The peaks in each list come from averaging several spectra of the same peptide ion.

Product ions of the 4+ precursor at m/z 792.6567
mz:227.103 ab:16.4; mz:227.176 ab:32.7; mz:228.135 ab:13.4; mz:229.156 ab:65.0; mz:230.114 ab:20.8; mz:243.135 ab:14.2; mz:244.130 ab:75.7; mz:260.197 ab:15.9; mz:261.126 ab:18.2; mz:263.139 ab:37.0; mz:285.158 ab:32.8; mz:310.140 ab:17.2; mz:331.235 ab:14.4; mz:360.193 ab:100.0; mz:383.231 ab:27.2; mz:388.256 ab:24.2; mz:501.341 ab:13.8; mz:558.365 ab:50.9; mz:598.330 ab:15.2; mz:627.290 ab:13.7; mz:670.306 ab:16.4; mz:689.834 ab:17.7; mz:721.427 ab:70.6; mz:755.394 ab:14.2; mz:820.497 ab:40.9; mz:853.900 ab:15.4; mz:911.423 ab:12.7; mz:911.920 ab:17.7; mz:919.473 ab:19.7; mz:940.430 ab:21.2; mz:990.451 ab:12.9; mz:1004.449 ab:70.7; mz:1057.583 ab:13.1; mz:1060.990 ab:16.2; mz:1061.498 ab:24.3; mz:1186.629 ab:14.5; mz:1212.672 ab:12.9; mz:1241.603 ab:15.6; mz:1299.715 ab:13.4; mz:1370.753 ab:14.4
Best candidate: ILPPDINSGLYHFHVN[+0.9840]DDGEIVYGIGAIK
Confidence: toss-up, 45%
Could also be: ILPPDIN[+0.9840]SGLYHFHVNDDGEIVYGIGAIK (toss-up, 45%)
These differ only in where the modification sits.
Species: Escherichia coli
Annotated peaks, taking the likeliest candidate:
227.176  b2
228.135  int. GIG
260.197  y2
310.140  int. PPD
331.235  y3
388.256  y4
501.341  y5
558.365  y6
721.427  y7
820.497  y8

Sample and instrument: Origin (species): Escherichia coli. Fragmentation was done with HCD.